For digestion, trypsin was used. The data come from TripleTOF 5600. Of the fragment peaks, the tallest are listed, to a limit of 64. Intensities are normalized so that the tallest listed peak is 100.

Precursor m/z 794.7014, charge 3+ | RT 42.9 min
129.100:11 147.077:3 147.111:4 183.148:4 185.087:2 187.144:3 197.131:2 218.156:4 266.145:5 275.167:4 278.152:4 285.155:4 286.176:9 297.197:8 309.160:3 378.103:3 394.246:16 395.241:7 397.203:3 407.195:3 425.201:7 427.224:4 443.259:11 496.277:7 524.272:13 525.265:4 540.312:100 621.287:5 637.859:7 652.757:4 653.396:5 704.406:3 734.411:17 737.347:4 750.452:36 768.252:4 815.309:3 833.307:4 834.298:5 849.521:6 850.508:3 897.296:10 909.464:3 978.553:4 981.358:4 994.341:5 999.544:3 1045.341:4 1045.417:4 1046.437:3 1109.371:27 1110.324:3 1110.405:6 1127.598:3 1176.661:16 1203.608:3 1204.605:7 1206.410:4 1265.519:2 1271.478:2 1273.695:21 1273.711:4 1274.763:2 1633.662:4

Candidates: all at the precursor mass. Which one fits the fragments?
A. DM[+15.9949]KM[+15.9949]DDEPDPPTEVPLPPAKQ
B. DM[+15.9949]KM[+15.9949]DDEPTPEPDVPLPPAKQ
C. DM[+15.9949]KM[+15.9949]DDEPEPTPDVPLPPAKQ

The peptide is DM[+15.9949]KM[+15.9949]DDEPDPPTEVPLPPAKQ (A). Tally of matched b and y ions: 15 for A, 10 for B and 10 for C.

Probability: 0.99
Annotation:
y1	147.077
y2	275.167
int(PPAK)	394.246
int(PPTE)	425.201
y4	443.259
int(PPTEV)	524.272
y5	540.312
y6	653.396
y7	750.452
b6	768.252
y8	849.521
b7	897.296
y9	978.553
b8	994.341
b9	1109.371
y11	1176.661
b10	1206.410
y12	1273.711